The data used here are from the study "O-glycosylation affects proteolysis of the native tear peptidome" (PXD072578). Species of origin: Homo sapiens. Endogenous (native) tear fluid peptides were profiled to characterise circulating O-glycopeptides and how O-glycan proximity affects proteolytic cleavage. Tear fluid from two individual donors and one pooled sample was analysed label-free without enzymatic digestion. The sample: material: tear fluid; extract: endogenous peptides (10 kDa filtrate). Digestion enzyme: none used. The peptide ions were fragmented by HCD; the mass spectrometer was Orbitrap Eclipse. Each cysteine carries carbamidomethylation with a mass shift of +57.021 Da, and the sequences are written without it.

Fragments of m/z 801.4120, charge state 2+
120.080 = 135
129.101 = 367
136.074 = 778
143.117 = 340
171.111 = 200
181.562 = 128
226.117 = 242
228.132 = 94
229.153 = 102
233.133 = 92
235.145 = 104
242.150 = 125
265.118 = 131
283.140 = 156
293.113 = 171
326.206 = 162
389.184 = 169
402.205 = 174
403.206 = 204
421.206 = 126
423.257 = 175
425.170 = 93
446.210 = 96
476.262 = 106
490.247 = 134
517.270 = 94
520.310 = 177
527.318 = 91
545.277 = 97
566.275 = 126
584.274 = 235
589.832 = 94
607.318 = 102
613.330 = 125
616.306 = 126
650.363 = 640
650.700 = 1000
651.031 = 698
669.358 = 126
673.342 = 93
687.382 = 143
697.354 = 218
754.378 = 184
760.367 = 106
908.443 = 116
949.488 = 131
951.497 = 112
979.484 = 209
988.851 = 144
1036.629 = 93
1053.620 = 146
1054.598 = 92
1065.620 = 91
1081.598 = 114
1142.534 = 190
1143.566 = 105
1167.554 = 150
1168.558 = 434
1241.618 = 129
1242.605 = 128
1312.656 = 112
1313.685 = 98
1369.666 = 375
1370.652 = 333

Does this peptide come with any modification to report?
None to report.

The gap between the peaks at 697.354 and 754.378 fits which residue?
They sit 57.024 apart, and that matches glycine (G) (residue mass 57.021).

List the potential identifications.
{"YEKYLGPQYVAGIT": 0.99}

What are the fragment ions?
136.074  imm Y
228.132  VAG internal
242.150  AGI internal
265.118  a2
283.140  GPQ internal
293.113  b2
389.184  PQY internal
421.206  b3
490.247  b8 2+
584.274  b4
616.306  PQYVAG internal
669.358  a5
697.354  b5
754.378  b6
951.497  a8
979.484  b8
1142.534  b9
1241.618  b10
1312.656  b11
1369.666  b12